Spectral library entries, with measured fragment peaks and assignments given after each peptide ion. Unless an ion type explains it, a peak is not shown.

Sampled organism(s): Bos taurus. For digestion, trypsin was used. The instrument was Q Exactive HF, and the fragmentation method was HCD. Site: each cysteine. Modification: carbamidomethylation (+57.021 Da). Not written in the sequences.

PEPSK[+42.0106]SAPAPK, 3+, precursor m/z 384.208
141.102=13 <internal AP-CO>
147.113=21 <y1>
169.096=12 <internal AP>
185.092=11 <internal PS>
199.109=65 <a2>
206.633=29 <y4^2>
227.104=58 <b2>
244.166=100 <y2>
334.668=15 <b6^2>
412.257=39 <y4>
414.235=15 <y8^2>
462.765=37 <y9^2>
483.291=15 <y5>
570.330=32 <y6>
Reliability: 0.95